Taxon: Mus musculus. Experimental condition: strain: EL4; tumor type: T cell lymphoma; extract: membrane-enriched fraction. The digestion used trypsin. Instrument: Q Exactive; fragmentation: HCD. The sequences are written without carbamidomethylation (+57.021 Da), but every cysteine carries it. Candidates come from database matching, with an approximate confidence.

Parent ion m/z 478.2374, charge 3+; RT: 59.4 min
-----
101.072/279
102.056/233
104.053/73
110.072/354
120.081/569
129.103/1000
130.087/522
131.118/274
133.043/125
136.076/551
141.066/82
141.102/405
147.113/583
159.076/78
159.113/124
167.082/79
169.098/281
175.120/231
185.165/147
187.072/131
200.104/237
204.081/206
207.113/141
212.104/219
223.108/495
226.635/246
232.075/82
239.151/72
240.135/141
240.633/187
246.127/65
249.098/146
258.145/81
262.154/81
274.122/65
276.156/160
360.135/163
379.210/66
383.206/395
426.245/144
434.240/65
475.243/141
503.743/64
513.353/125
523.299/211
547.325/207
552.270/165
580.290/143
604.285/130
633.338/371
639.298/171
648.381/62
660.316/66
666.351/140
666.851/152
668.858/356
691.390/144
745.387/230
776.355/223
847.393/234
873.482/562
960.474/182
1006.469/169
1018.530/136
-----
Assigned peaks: immonium Q = 101.072; immonium E = 102.056; immonium H = 110.072; immonium F = 120.081; y1-H2O = 129.103; y1-NH3 = 130.087; immonium C(cam) = 133.043; y1 = 147.113; a2 = 246.127; y2-H2O = 258.145; b2 = 274.122; y2 = 276.156; int CAQ = 360.135; y10^2 = 580.290; y5 = 639.298; y11^2 = 660.316; y6 = 776.355; y7 = 847.393; y8 = 960.474
Best match: ICAQLAHFSEEK (near certain)
PTMs: only the fixed ones | Calculated monoisotopic mass: 1431.6816 Da | Bonds covered: 8 of 11 | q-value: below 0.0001 | Precursor neutral mass: 1431.690 Da